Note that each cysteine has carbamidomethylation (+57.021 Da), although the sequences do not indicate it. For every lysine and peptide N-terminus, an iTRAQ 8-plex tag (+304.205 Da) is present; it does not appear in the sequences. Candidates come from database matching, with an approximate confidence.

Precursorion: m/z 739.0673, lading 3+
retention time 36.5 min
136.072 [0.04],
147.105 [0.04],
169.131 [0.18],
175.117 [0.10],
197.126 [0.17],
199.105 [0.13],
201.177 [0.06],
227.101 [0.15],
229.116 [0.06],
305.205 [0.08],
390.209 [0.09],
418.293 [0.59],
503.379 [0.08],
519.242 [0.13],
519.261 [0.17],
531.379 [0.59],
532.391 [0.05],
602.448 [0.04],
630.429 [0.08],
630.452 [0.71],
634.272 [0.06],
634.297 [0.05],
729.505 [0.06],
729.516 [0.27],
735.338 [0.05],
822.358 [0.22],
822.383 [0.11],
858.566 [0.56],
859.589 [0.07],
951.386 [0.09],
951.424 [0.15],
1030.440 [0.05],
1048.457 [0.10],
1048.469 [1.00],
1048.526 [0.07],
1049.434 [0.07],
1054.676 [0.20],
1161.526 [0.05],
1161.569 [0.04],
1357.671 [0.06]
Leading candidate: LIVVEPVLPESTDESQR - confident, 99%
Modifications: only the fixed ones; Backbone bonds with an ion: 14 of 16; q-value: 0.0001; Neutral mass: 2214.180 Da
What each peak is: 175.117 [y1] | 227.101 [internal-EP] | 229.116 [internal-VE] | 390.209 [y3] | 418.293 [b1] | 503.379 [a2] | 519.261 [y4] | 531.379 [b2] | 602.448 [a3] | 630.452 [b3] | 634.272 [y5] | 729.516 [b4] | 735.338 [y6] | 822.358 [y7] | 858.566 [b5] | 951.386 [y8] | 1030.440 [y9-H2O] | 1048.457 [y9] | 1054.676 [b7] | 1161.526 [y10] | 1357.671 [y12]

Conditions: Species sampled: Arachis hypogaea. Recorded for this sample: run type: fraction series; material: shell; extract: high-pH reversed-phase peptide fraction; itraq channels: mixed treatment conditions. Digestion: trypsin. The experiment used TripleTOF 5600 as its mass spectrometer.